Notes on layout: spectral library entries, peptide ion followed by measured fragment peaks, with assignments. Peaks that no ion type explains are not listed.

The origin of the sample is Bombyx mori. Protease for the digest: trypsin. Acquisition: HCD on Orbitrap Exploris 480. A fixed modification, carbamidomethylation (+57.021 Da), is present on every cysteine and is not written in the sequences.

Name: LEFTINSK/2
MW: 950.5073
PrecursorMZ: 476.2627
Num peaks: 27
102.055 16 imm E
120.081 28 imm F
129.102 71 y(1)-H2O
130.087 5 y(1)-NH3
147.113 11 y(1)
202.084 3 int(NS)
215.139 100 a(2)
221.129 6 int(FT-CO)
228.135 5 int(IN)
231.113 7 int(FT-H2O)
234.145 16 y(2)
243.134 40 b(2)
249.124 12 int(FT)
329.183 4 int(TIN)
330.176 6 y(3)-H2O
331.162 14 y(3)-NH3
348.188 43 y(3)
444.246 4 y(4)-NH3
461.272 20 y(4)
473.243 3 b(4)-H2O
544.314 3 y(5)-H2O
545.291 3 y(5)-NH3
562.321 27 y(5)
691.380 8 y(6)-H2O
709.389 56 y(6)
820.423 7 y(7)-H2O
838.432 17 y(7)
Assignment confidence: 99%

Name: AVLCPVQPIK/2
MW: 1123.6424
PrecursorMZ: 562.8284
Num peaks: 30
129.102 30 y(1)-H2O
130.087 16 y(1)-NH3
133.043 18 imm C(cam)
143.118 100 a(2)
147.113 40 y(1)
169.134 11 int(PV-CO)
171.113 87 b(2)
183.149 7 int(PI-CO)
185.165 5 int(VL-CO)
197.129 10 int(PV)
211.145 7 int(PI)
213.161 5 int(VL)
246.127 12 int(LC-CO)
260.197 16 y(2)
274.122 23 int(LC)
284.198 18 b(3)
325.188 29 int(PVQ)
341.220 6 y(6)++
357.250 54 y(3)
421.234 11 y(7)++
467.298 11 y(4)-H2O
468.283 20 y(4)-NH3
485.219 13 int(CPVQ)
485.309 8 y(4)
535.328 4 int(PVQPI)
584.379 6 y(5)
681.431 97 y(6)
824.438 6 y(7)-NH3
841.462 32 y(7)
954.546 21 y(8)
Assignment confidence: 99%

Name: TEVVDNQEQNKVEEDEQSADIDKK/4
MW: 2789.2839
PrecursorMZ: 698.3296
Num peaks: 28
199.144 11 int(VV)
201.124 7 int(EV-CO)
203.103 80 a(2)
211.107 4 int(EV-H2O)
213.087 4 b(2)-H2O
229.118 5 int(EV)
231.098 100 b(2)
240.098 6 int(QE-H2O)
243.109 6 int(NQ)
244.130 6 int(DK)
245.077 5 int(ED)
258.109 6 int(QE)
275.209 23 y(2)
330.167 26 b(3)
390.236 9 y(3)
444.231 4 y(8)-NH3++
503.321 9 y(4)
618.347 9 y(5)
689.381 8 y(6)
776.417 33 y(7)
887.448 6 y(8)-NH3
904.481 5 y(8)
938.449 7 y(16)++
1002.977 6 y(17)++
1033.510 5 y(9)
1148.547 8 y(10)
1181.538 12 y(20)++
1277.590 5 y(11)
Assignment confidence: 99%

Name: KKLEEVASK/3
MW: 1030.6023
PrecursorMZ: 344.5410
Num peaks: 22
129.102 100 b(2)++
130.086 44 y(1)-NH3
143.118 6 int(VA-CO)
147.113 66 y(1)
159.077 5 int(AS)
171.112 7 int(VA)
202.629 5 y(4)++
216.135 19 y(2)-H2O
234.145 55 y(2)
240.171 8 b(2)-NH3
241.081 4 int(EE-H2O)
258.145 8 y(5)-H2O++
259.093 5 int(EE)
287.171 7 y(3)-H2O
305.182 69 y(3)
353.257 5 b(3)-NH3
387.188 8 int(EVAS)
404.250 16 y(4)
515.282 4 y(5)-H2O
533.289 7 y(5)
611.343 13 b(5)-NH3
628.372 7 b(5)
Assignment confidence: 99%

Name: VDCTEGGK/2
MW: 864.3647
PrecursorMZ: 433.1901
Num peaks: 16
102.055 20 imm E
129.102 75 y(1)-H2O
130.087 27 y(1)-NH3
133.044 17 imm C(cam)
147.113 88 y(1)
187.108 43 a(2)
204.136 7 y(2)
215.103 22 b(2)
261.157 47 y(3)
288.119 8 int(TEG)
372.190 11 y(4)-H2O
390.199 25 y(4)
491.246 28 y(5)
651.278 54 y(6)
748.292 11 y(7)-H2O
766.303 100 y(7)
Assignment confidence: 99%

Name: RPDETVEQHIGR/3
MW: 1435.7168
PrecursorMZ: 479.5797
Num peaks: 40
157.110 10 y(1)-H2O
158.093 13 y(1)-NH3
171.113 14 int(IG)
173.128 6 int(TV-CO)
175.119 73 y(1)
201.123 6 int(TV)
215.113 10 y(2)-NH3
223.156 11 int(HI-CO)
232.141 60 y(2)
241.645 56 y(4)++
251.150 16 int(HI)
254.160 16 b(2)
291.137 6 b(5)-H2O++
297.162 21 y(5)-NH3++
300.141 7 b(5)++
345.225 100 y(3)
361.190 10 y(6)-H2O++
369.189 32 b(3)
465.256 6 y(4)-NH3
470.234 9 a(4)
473.903 6 parent-NH3+++
474.238 7 parent-NH3+++ iso1
482.284 89 y(4)
498.231 46 b(4)
571.285 14 a(5)
581.268 28 b(5)-H2O
593.315 26 y(5)-NH3
599.279 86 b(5)
610.343 44 y(5)
670.353 33 a(6)
698.348 50 b(6)
721.374 14 y(6)-H2O
722.364 15 y(6)-NH3
739.386 51 y(6)
799.394 17 a(7)
810.367 6 b(7)-NH3
827.390 57 b(7)
838.451 7 y(7)
927.458 11 a(8)
955.447 40 b(8)
Assignment confidence: 99%